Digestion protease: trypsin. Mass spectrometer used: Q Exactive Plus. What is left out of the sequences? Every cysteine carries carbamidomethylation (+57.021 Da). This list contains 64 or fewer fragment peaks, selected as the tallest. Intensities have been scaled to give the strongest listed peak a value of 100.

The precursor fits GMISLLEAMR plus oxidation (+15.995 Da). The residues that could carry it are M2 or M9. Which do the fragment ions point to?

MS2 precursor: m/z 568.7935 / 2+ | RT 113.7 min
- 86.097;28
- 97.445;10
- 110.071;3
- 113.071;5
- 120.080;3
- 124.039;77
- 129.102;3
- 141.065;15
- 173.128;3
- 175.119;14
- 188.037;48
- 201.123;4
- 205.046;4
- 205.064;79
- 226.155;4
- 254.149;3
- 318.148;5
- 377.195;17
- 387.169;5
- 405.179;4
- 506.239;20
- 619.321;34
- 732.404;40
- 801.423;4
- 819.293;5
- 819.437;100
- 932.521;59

M2, not M9, is consistent with b2 at 205.064, y7 at 819.437 and y8 at 932.521. The site is M2, and the peptide is written GM[+15.9949]ISLLEAMR.

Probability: 99%
Assigned peaks: 86.097 is immonium L/I, 141.065 is b2-CH4SO, 173.128 is internal IS-CO, 175.119 is y1, 201.123 is internal IS, 205.064 is b2, 254.149 is b3-CH4SO, 318.148 is b3, 377.195 is y3, 387.169 is b4-H2O, 405.179 is b4, 506.239 is y4, 619.321 is y5, 732.404 is y6, 801.423 is y7-H2O, 819.437 is y7, 932.521 is y8